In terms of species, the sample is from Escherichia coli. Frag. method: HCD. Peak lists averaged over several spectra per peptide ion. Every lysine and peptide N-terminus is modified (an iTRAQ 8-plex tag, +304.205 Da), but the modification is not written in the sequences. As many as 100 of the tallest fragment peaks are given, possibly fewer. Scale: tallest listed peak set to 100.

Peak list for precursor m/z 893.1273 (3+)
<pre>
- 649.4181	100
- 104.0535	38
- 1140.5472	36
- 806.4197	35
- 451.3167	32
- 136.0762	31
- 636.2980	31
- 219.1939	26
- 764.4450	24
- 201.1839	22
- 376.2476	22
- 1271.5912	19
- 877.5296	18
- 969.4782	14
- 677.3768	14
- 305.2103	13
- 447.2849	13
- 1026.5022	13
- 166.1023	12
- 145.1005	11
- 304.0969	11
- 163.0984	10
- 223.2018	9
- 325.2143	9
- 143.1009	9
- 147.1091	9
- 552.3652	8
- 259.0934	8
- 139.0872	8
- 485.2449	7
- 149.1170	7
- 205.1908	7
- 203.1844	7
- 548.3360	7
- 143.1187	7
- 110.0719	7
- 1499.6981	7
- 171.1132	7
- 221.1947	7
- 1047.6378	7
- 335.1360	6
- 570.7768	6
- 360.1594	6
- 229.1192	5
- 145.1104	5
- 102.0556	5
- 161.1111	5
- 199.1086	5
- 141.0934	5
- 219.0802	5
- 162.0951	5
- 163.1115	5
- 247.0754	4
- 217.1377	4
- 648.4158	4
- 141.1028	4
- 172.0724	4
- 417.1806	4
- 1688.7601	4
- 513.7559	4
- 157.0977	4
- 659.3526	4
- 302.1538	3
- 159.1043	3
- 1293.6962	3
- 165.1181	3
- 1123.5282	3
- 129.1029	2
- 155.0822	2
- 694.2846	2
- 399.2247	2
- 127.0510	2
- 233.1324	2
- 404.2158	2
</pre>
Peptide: AATEEYGNMIDMGILDPTK (confidence 99%)
PTMs: only the fixed ones; Share of listed intensity explained: 67%; Bond coverage: 17 of 18; Protein match: Chaperonin GroEL (groEL, P0A6F5); Location: 480-498; Order taken from the database: G13-I14
Assignments: E immonium at 102.0556 | M immonium at 104.0535 | Y immonium at 136.0762 | int. GI-CO at 143.1187 | int. GI at 171.1132 | int. GN at 172.0724 | int. PT at 199.1086 | int. DM-CO at 219.0802 | int. ID at 229.1192 | int. DM at 247.0754 | int. EE at 259.0934 | int. MGI at 302.1538 | int. DMG at 304.0969 | intact tag at 305.2103 | y3 2+ at 325.2143 | int. YGN at 335.1360 | int. MID at 360.1594 | b1 at 376.2476 | int. GILD at 399.2247 | int. IDMG at 417.1806 | b2 at 447.2849 | y1 at 451.3167 | b3 at 548.3360 | y2 at 552.3652 | y3 at 649.4181 | b4 at 677.3768 | y4 at 764.4450 | b5 at 806.4197 | y5 at 877.5296 | b6 at 969.4782 | b7 at 1026.5022 | y7 at 1047.6378 | b8-NH3 at 1123.5282 | b8 at 1140.5472 | b9 at 1271.5912 | y9 at 1293.6962 | b11 at 1499.6981